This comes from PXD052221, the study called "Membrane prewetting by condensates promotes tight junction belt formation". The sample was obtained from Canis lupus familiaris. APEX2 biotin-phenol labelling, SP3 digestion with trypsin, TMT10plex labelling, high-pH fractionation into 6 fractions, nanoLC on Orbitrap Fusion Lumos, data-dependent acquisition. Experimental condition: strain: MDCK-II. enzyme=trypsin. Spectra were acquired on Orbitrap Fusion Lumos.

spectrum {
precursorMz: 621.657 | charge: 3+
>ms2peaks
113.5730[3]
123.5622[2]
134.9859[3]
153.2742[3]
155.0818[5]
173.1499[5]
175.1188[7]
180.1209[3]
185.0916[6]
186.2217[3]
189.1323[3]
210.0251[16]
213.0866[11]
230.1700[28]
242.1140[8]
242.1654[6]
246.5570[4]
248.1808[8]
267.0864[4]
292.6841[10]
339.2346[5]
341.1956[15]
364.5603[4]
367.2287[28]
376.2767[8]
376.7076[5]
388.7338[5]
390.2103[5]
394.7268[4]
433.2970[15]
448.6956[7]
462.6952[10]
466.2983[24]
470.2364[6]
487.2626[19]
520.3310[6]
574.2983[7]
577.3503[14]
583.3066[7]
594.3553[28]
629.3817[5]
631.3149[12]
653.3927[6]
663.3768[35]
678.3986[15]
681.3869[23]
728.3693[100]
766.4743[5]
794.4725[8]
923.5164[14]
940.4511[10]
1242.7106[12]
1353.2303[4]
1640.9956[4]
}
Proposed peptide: [TMT6plex]-HVQSLEPDPGSPGSAR 0.99
Molecular formula: C76[13C]4H128N23[15N]O27; Cleavages seen: 12 of 15; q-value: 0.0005; Protein: ADP-ribosylhydrolase ARH3 (ADPRS, A0A8C0NSF6); Residues: 54-69; Organism: Canis lupus; Observed mass: 1861.949 Da; Order not fixed by the main ion series: P7-D8, G13-A15
Peak annotations:
155.0818: int. PG
175.1188: y1+
185.0916: int. SP
213.0866: int. PD
230.1700: tag ion
242.1140: int. PGS
339.2346: a1+
341.1956: b4++
367.2287: b1+
388.7338: b5-H2O++
390.2103: y4+
466.2983: b2+
470.2364: y5-NH3+
487.2626: y5+
574.2983: y6+
594.3553: b3+
631.3149: y7+
653.3927: a4+
663.3768: b4-H2O+
681.3869: b4+
728.3693: y8+
766.4743: a5+
794.4725: b5+
923.5164: b6+
940.4511: y10+